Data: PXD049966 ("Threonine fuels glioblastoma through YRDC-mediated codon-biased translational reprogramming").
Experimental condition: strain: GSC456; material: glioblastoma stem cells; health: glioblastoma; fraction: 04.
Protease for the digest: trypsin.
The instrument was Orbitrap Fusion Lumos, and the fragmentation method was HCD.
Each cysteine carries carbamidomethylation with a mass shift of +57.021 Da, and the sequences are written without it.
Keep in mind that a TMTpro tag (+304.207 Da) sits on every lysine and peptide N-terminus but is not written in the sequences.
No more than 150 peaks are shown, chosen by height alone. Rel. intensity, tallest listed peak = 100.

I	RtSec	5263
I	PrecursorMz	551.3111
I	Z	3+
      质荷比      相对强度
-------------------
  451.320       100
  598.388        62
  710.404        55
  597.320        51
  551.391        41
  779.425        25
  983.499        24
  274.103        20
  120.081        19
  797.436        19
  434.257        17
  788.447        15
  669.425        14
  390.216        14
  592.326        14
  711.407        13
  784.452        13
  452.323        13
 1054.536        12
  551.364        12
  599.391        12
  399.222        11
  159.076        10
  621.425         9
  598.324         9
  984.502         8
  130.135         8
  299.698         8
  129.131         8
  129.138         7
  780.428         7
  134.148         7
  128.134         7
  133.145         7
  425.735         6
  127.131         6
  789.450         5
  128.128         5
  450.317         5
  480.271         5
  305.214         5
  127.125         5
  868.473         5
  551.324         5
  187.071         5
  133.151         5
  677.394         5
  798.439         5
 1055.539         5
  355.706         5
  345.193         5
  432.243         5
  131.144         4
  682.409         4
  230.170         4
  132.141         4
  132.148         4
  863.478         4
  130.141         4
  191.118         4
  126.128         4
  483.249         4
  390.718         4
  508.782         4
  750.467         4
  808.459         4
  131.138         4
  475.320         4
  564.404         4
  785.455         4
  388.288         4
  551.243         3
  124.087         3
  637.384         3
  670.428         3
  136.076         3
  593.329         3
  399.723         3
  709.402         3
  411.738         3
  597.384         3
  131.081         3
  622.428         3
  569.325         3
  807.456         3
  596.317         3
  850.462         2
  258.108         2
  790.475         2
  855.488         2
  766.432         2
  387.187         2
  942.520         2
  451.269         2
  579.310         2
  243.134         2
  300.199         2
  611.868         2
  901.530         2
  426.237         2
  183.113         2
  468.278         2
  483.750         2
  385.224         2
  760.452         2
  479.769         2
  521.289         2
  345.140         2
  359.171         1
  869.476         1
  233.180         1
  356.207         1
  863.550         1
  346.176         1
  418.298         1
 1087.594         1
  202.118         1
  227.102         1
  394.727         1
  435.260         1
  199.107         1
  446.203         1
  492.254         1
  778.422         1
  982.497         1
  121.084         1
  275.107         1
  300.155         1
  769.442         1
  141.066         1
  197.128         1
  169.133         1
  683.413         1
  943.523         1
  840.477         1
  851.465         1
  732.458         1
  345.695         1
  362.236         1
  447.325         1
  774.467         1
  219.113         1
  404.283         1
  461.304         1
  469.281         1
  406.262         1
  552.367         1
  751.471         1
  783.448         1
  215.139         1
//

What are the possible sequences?
EYLSADAFK
Confidence: secure

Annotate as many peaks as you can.
- 451.320: y1
- 598.388: y2
- 299.698: y2²⁺
- 669.425: y3
- 784.452: y4
- 855.488: y5
- 942.520: y6
- 434.257: b1
- 597.320: b2
- 710.404: b3
- 797.436: b4
- 868.473: b5
- 983.499: b6
- 1054.536: b7
- 579.310: b2-H2O
- 779.425: b4-H2O
- 850.462: b5-H2O
- 406.262: a1
- 569.325: a2
- 682.409: a3
- 769.442: a4
- 840.477: a5
- 131.081: int. SA-CO
- 141.066: int. SA-H2O
- 159.076: int. SA
- 187.071: int. AD
- 191.118: int. AF-CO
- 219.113: int. AF
- 258.108: int. ADA
- 274.103: int. SAD
- 345.140: int. SADA
- 387.187: int. LSAD
- 120.081: imm(F)
- 136.076: imm(Y)
- 305.214: cleaved tag
- 126.128: reporter
- 127.125: reporter
- 127.131: reporter
- 128.128: reporter
- 128.134: reporter
- 129.131: reporter
- 129.138: reporter
- 130.135: reporter
- 130.141: reporter
- 131.138: reporter
- 131.144: reporter
- 132.141: reporter
- 132.148: reporter
- 133.145: reporter
- 133.151: reporter
- 134.148: reporter
- 121.084: imm(F) M+1
- 275.107: int. SAD M+1
- 300.199: y2²⁺ M+1
- 435.260: b1 M+1
- 452.323: y1 M+1
- 598.324: b2 M+1
- 599.391: y2 M+1
- 670.428: y3 M+1
- 683.413: a3 M+1
- 711.407: b3 M+1
- 780.428: b4-H2O M+1
- 785.455: y4 M+1
- 798.439: b4 M+1
- 851.465: b5-H2O M+1
- 869.476: b5 M+1
- 943.523: y6 M+1
- 984.502: b6 M+1
- 1055.539: b7 M+1

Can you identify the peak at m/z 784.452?
mz=784.452; ion=y4; description=the last 4 residues (DAFK), charge 1+